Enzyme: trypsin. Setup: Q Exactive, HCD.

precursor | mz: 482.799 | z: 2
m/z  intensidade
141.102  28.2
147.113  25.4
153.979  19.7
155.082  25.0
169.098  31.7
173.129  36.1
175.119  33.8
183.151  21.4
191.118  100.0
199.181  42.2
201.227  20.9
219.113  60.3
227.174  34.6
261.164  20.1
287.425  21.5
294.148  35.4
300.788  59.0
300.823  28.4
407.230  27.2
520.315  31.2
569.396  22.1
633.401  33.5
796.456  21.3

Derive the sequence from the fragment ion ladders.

In neutral form, the 2+ precursor at m/z 482.799 has a mass of 963.583 Da.

y series, C-terminal end first, starting from the mass of water plus a proton (19.018):
y1 147.113: +128.095 = K
y2 294.148: +147.035 = M(+15.99)
y3 407.230: +113.082 = L/I
y4 520.315: +113.085 = L/I
y5 633.401: +113.086 = L/I
What remains between the final y ion and the whole peptide (MH+)? 331.19 = a gap that this step does not resolve

Sequence with mass gaps: <331.19>LLLM(ox)K. I and L are not distinguished.

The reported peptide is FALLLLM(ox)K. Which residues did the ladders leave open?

Gap 331.19 -> FAL (331.190)
Whole peptide: calculated 963.583 Da, measured 963.583.

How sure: 99%
Peak annotations: y1 at 147.113, y2 at 294.148, y3 at 407.230, y4 at 520.315, y5 at 633.401, b2 at 219.113, a2 at 191.118, int. LL-CO at 199.181, int. LL at 227.174